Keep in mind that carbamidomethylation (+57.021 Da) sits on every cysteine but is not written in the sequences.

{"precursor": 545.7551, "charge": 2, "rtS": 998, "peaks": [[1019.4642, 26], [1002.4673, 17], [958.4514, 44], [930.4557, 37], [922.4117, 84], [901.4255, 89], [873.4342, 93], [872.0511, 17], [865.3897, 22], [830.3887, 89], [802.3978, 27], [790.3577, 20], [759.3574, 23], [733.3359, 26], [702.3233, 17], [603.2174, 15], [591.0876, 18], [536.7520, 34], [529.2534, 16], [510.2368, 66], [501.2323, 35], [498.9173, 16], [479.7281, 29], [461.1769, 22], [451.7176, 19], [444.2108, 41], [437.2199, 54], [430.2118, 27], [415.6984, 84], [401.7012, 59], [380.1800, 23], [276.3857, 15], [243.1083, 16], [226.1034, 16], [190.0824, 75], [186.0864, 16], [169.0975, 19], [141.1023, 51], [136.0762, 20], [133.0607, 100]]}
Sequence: APGYRGGGGGAGGG
Match probability: 99%
Molecular formula: C44H67N17O16
Calculated mass: 1089.4952 Da
Mass error: +0.4 ppm
Share of listed intensity explained: 68%
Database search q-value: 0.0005
Source protein: Ankyrin repeat domain-containing protein 17 isoform X1 (LOC113496677, A0A7E5VUF2)
Taxon: Trichoplusia ni
Precursor neutral mass: 1089.496 Da
Peptide ends: one end was not made by the enzyme
Ion assignments:
ion	m/z
y2	133.0607
y3	190.0824
y10	702.3233
y11	865.3897
y12	922.4117
y13	1019.4642
y13++	510.2368
b2	169.0975
b10	830.3887
b10++	415.6984
b11	901.4255
b12	958.4514
b12++	479.7281
y4-H2O	243.1083
a2	141.1023
a10	802.3978
a11	873.4342
a12	930.4557
parent-H2O++	536.7520
internal GGA	186.0864
immonium Y	136.0762

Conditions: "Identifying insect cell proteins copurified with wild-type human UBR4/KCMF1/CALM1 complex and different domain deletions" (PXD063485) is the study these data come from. Biological source: Trichoplusia ni. enzyme=trypsin. Fragmentation was carried out by HCD, with Orbitrap Exploris 480 as the instrument.